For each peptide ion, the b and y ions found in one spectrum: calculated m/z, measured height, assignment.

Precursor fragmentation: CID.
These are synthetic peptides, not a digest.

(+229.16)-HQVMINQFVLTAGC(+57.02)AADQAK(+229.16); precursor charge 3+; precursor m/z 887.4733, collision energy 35
376.276 34 y1
447.313 13 y2
540.795 8 b7^2
560.785 1 y9^2
575.371 7 y3
594.356 2 b3
611.308 2 y10^2
614.329 18 b8^2
663.863 26 b9^2
667.850 2 y11^2
690.398 16 y4
720.405 19 b10^2
725.397 2 b4
761.435 41 y5
770.929 7 b11^2
806.448 3 b12^2
832.473 11 y6
834.958 19 b13^2
838.481 5 b5
854.948 3 y14^2
914.974 7 b14^2
950.492 16 b15^2
952.524 1 b6
986.011 29 b16^2
992.503 8 y7
1043.524 18 b17^2
1049.525 29 y8
1080.582 2 b7
1107.553 43 b18^2
1120.562 7 y9
1143.072 100 b19^2
1221.609 5 y10
1227.651 1 b8
1326.719 4 b9
1334.694 2 y11
1433.762 1 y12
1439.803 3 b10

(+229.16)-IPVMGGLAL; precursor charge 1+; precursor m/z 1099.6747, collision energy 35
343.254 14 b1
430.266 5 y5
440.307 3 b2
539.375 17 b3
561.307 4 y6
670.416 21 b4
727.437 13 b5
757.428 80 y8
784.459 24 b6
897.543 79 b7
968.580 100 b8

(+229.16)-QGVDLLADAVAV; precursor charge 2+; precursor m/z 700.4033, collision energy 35
629.346 33 b4
742.430 33 b5
855.514 67 b6
926.551 67 b7
1041.578 33 b8
1112.615 100 b9

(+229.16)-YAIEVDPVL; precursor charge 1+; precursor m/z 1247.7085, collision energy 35
393.234 8 b1
464.271 17 b2
577.355 25 b3
706.397 65 b4
805.466 57 b5
920.493 100 b6
1017.545 8 b7
1116.614 49 b8

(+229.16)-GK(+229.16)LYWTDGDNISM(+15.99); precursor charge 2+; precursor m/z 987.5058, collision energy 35
604.366 2 b6^2
644.450 4 b2
652.261 4 y6
661.879 100 b7^2
690.390 4 b8^2
747.903 96 b9^2
757.534 6 b3
767.288 2 y7
804.925 82 b10^2
861.467 92 b11^2
868.335 2 y8
904.983 46 b12^2
920.597 16 b4
1054.415 4 y9
1106.676 8 b5
1207.724 6 b6
1322.751 30 b7
1494.799 6 b9
1721.926 4 b11

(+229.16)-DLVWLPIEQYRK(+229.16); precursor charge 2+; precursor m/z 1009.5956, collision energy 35
345.197 31 b1
376.276 12 y1
458.281 32 b2
533.316 1 y6^2
557.350 39 b3
581.843 2 y7^2
638.385 2 y8^2
695.440 3 y3
731.424 8 y9^2
743.429 49 b4
780.959 3 y10^2
823.499 14 y4
837.501 69 y11^2
856.513 49 b5
952.541 5 y5
953.566 15 b6
1065.625 3 y6
1066.650 5 b7
1162.678 100 y7
1195.692 3 b8
1275.762 33 y8
1323.751 2 b9
1461.842 35 y9
1486.814 2 b10
1560.910 8 y10
1642.915 7 b11
1673.994 10 y11

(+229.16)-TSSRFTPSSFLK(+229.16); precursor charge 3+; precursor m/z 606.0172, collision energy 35
318.718 5 y3^2
331.218 45 b1
376.276 100 y1
404.729 10 b5^2
418.250 10 b2
454.276 30 y6^2
455.253 30 b6^2
489.360 85 y2
503.780 10 b7^2
504.800 10 y7^2
505.282 15 b3
547.296 25 b8^2
578.334 15 y8^2
590.812 40 b9^2
636.428 45 y3
656.385 10 y9^2
664.346 45 b10^2
699.901 10 y10^2
720.888 50 b11^2
723.460 45 y4
743.417 40 y11^2
808.451 35 b5
810.492 25 y5
907.545 60 y6
909.499 15 b6
1008.593 10 y7
1155.661 10 y8

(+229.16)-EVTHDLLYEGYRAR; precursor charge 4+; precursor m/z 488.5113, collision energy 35
175.119 1 y1
311.675 37 y5^2
348.698 14 b4^2
359.213 4 b1
376.196 3 y6^2
406.211 50 b5^2
419.219 2 y10^3
458.281 29 b2
462.753 17 b6^2
464.905 31 y11^3
498.588 2 y12^3
514.270 40 y8^2
519.295 13 b7^2
531.611 4 y13^3
559.329 27 b3
569.296 2 b12^3
570.812 69 y9^2
592.975 3 b13^3
600.827 5 b8^2
622.342 2 y5
628.325 100 y10^2
665.348 5 b9^2
696.388 5 b4

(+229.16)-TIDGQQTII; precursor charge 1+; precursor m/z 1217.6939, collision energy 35
444.302 10 b2
559.329 100 b3
616.350 6 b4
744.409 29 b5
872.468 32 b6
973.515 30 b7
1086.599 32 b8

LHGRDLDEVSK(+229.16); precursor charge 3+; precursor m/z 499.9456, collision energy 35
232.158 3 y2^2
251.150 16 b2
281.692 3 y3^2
290.154 2 b5^2
346.696 3 b6^2
376.276 18 y1
404.209 24 b7^2
460.269 3 y6^2
463.308 100 y2
464.273 19 b4
468.730 43 b8^2
518.265 74 b9^2
561.781 11 b10^2
562.376 21 y3
579.300 2 b5
595.833 2 y8^2
624.343 92 y9^2
691.419 8 y4
692.384 8 b6
806.446 1 y5
807.411 4 b7
936.453 9 b8
1035.522 1 b9

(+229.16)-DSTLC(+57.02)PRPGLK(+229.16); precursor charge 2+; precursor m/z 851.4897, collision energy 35
345.197 6 b1
376.276 4 y1
432.229 2 b2
489.360 2 y2
528.813 2 y7^2
530.276 1 b7^2
533.277 4 b3
585.355 2 y8^2
635.879 2 y9^2
643.434 16 y4
646.361 5 b4
663.856 3 b10^2
679.395 100 y10^2
799.535 1 y5
806.392 11 b5
896.588 11 y6
1056.619 8 y7
1059.545 7 b7
1169.703 4 y8
1270.750 3 y9
1326.704 3 b10
1357.782 10 y10

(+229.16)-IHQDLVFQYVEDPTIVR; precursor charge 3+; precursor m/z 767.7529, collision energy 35
274.187 4 y2
304.690 1 b3^2
343.254 5 b1
362.203 9 b4^2
387.271 1 y3
415.224 2 y7^2
418.745 21 b5^2
468.279 34 b6^2
480.313 4 b2
488.319 2 y4
541.813 10 b7^2
546.290 3 y9^2
585.372 33 y5
605.843 52 b8^2
608.372 1 b3
683.854 10 y11^2
687.374 73 b9^2
700.399 38 y6
723.399 11 b4
733.388 3 y12^2
736.909 100 b10^2
789.930 4 y13^2
801.430 51 b11^2
829.441 54 y7
836.483 6 b5
847.443 2 y14^2
858.943 25 b12^2
907.470 2 b13^2
911.473 2 y15^2
928.510 41 y8
935.551 21 b6
957.994 3 b14^2
980.002 4 y16^2
1014.536 11 b15^2
1064.070 8 b16^2
1082.620 8 b7
1091.573 28 y9
1210.678 3 b8
1219.632 7 y10
1366.700 6 y11

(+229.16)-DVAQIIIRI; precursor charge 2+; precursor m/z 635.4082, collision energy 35
288.203 4 y2
314.231 2 y5^2
345.197 22 b1
401.287 3 y3
444.266 10 b2
463.313 1 y8^2
514.371 11 y4
515.303 12 b3
569.861 100 b8^2
627.455 10 y5
643.361 23 b4
755.514 9 y6
756.445 37 b5
826.551 18 y7
869.529 28 b6
925.619 24 y8
982.613 10 b7

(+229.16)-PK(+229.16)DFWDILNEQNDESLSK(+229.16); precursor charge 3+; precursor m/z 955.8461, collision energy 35
342.744 5 b2^2
376.276 29 y1
400.258 55 b3^2
463.308 37 y2
473.792 8 b4^2
566.831 11 b5^2
575.301 16 y8^2
576.392 24 y3
624.345 100 b6^2
639.822 5 y9^2
663.424 37 y4
680.887 34 b7^2
684.481 11 b2
696.844 5 y10^2
737.429 61 b8^2
753.386 11 y11^2
792.466 37 y5
794.450 63 b9^2
799.508 24 b3
809.928 8 y12^2
858.972 45 b10^2
867.441 18 y13^2
907.493 29 y6
923.001 42 b11^2
980.022 26 b12^2
1021.536 37 y7
1037.536 45 b13^2
1102.057 39 b14^2
1132.656 18 b5
1145.573 13 b15^2
1149.595 18 y8
1202.115 13 b16^2
1245.631 11 b17^2
1247.682 16 b6
1278.637 18 y9
1360.767 18 b7
1392.680 26 y10
1473.851 13 b8
1505.765 8 y11
1587.894 5 b9
1618.849 11 y12